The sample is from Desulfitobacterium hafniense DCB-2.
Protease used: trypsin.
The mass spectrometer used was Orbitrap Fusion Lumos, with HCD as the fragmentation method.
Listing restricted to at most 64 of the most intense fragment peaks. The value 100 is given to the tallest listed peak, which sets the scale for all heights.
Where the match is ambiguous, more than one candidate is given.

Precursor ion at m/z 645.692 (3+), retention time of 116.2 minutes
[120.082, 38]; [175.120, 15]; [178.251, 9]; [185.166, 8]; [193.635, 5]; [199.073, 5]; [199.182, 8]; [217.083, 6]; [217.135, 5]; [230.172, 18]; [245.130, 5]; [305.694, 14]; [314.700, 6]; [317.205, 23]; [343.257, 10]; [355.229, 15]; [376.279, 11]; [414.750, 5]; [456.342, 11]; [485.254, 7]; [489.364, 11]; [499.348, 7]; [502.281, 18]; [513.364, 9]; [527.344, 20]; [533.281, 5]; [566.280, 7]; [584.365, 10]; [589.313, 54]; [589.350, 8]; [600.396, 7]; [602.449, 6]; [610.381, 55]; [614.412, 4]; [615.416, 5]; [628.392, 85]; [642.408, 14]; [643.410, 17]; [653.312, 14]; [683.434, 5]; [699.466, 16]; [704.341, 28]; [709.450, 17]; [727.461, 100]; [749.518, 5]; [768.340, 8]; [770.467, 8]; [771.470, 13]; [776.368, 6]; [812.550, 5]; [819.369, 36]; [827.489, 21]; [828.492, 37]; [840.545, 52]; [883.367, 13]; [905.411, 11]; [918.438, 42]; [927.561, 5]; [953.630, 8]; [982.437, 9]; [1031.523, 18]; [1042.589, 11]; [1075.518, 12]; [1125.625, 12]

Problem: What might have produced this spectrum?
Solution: [+229.1629]-SPITVLIVDDSPFM[+15.9949]R
Conf.: almost certain, 99%
Runners-up: -

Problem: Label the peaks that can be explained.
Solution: 175.12 y1 +R; 566.28 y4 +PFM[+15.9949]; 653.31 y5 +S; 768.34 y6 +D; 883.37 y7 +D; 982.44 y8 +V; 317.21 b1 +[+229.1629]-S; 527.34 b3 +PI; 628.39 b4 +T; 727.46 b5 +V; 840.55 b6 +L; 953.63 b7 +I; 502.28 y4-CH4SO; 589.31 y5-CH4SO; 704.34 y6-CH4SO; 819.37 y7-CH4SO; 918.44 y8-CH4SO; 1031.52 y9-CH4SO; 610.38 b4-H2O; 709.45 b5-H2O; 499.35 a3; 600.40 a4; 699.47 a5; 812.55 a6; 217.14 internal PF-CO; 245.13 internal PF; 120.08 immonium F; 230.17 tag ion

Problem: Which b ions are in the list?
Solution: b1, b3, b4, b5, b6 and b7.

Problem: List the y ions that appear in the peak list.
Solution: y1, y4, y5, y6, y7 and y8.

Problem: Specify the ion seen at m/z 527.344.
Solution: For m/z 527.344, the assignment is b3: the first 3 residues (SPI), charge 1+.